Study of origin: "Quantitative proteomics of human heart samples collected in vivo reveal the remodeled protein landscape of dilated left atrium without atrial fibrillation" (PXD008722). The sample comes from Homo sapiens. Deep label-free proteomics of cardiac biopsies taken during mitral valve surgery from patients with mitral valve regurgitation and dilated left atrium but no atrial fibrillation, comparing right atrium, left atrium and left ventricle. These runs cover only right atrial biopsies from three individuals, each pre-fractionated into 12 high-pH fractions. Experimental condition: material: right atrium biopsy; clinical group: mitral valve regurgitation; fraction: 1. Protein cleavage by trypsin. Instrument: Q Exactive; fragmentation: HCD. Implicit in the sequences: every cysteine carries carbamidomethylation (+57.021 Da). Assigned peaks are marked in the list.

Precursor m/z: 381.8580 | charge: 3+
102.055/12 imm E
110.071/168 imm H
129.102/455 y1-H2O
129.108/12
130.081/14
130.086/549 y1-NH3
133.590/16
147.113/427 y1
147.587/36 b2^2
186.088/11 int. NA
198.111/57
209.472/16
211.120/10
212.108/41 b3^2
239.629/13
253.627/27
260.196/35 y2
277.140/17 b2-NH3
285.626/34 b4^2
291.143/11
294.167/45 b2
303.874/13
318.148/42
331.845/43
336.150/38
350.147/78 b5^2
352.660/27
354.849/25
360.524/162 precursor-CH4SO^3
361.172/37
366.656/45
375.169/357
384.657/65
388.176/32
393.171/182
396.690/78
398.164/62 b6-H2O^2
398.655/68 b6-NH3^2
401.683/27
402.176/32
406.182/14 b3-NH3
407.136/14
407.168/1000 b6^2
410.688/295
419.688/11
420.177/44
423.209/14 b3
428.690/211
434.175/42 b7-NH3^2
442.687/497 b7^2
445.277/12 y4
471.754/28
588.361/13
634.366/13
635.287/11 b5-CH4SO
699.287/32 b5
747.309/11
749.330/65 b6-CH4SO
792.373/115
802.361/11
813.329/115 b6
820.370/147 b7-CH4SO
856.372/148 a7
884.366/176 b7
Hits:
* HREM(ox)ENAIK, 99%
Modifications: oxidation on M4
Molecular formula: C46H78N16O16S
Calculated mass: 1142.5502 Da
Protein match: Caveolae-associated protein 4 (CAVIN4, Q5BKX8)
Order taken from the database: H1-R2